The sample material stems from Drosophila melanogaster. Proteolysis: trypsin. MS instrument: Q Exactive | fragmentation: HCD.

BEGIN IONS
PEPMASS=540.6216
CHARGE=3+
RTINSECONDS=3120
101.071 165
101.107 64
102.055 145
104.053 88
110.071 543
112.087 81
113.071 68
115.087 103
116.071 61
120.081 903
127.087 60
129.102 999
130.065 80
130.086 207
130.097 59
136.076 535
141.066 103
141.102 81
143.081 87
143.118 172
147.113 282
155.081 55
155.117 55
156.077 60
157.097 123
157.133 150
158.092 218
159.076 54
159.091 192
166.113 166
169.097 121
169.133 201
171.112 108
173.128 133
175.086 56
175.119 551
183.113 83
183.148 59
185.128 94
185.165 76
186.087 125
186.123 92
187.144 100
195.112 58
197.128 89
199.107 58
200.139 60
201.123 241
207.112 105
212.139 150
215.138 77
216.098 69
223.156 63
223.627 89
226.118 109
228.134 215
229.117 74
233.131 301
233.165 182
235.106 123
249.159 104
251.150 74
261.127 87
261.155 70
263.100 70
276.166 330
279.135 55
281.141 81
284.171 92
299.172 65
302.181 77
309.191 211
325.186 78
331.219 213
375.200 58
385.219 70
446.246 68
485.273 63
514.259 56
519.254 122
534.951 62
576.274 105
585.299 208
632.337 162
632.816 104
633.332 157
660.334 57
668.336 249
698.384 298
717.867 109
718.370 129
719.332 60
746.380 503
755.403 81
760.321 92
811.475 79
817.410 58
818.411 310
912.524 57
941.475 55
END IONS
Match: KGVAINFITDDDRR
Confidence: secure, 99%
PTMs: none | Elemental formula: C69H114N22O23 | Backbone bonds with an ion: 10 of 13 | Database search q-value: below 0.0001 | Residues whose order the peaks leave open: F7-D10
Assigned peaks: {"175.12": "y1", "331.22": "y2", "166.11": "y2^2", "446.25": "y3", "223.63": "y3^2", "281.14": "y4^2", "519.25": "y8^2", "576.27": "y9^2", "632.82": "y10^2", "668.34": "y11^2", "717.87": "y12^2", "746.38": "y13^2", "186.12": "b2", "158.09": "y1-NH3", "760.32": "y6-NH3", "169.10": "b2-NH3", "101.11": "a1", "228.13": "internal GVA", "299.17": "internal AIN", "375.20": "internal INF", "112.09": "immonium R-NH3", "120.08": "immonium F", "718.37": "y12^2 M+1"}